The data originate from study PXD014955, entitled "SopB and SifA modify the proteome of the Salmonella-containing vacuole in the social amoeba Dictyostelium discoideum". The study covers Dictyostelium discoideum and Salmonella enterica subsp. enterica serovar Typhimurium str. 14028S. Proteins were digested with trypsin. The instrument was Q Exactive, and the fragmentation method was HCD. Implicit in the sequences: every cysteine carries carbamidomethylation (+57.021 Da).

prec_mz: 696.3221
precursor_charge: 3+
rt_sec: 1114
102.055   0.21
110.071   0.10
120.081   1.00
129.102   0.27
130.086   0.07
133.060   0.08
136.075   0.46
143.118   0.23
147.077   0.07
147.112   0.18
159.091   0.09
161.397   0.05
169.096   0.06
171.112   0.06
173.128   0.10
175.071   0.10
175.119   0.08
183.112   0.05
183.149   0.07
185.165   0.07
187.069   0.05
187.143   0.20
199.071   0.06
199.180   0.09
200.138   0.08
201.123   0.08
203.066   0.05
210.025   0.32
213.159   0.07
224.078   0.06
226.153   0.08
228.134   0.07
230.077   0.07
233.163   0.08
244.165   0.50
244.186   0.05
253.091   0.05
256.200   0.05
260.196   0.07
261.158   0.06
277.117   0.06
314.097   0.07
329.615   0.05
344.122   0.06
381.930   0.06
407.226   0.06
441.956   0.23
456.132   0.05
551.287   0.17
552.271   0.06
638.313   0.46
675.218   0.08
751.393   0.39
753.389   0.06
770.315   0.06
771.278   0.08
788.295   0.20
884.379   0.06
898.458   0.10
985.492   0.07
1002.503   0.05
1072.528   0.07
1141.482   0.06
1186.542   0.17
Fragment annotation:
102.055	E immonium
120.081	F immonium
129.102	y1-H2O
130.086	y1-NH3
136.075	Y immonium
147.112	y1
173.128	internal-LS-CO
175.071	a2
183.112	internal-LS-H2O
200.138	internal-NL-CO
201.123	internal-LS
203.066	b2
226.153	y2-H2O
228.134	internal-NL
230.077	internal-DN
233.163	internal-FL-CO
244.165	y2
261.158	internal-FL
314.097	b3-H2O
407.226	y3
551.287	y5
638.313	y6
675.218	b6
751.393	y7
771.278	b7-NH3
788.295	b7
898.458	y8
985.492	y9
1072.528	y10
Possible peptides:
  DSEDNNLINSSFLSGSYPK (firm)
Modifications: none | Calculated monoisotopic mass: 2085.9491 Da | Mass error: -2.2 ppm | Share of listed intensity explained: 63% | Bond coverage: 12 of 18 | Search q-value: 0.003 | Protein match: Protein P80 (p80, Q7YXD4) | Location: 450-468 | Species: Dictyostelium discoideum | Neutral mass: 2085.944 Da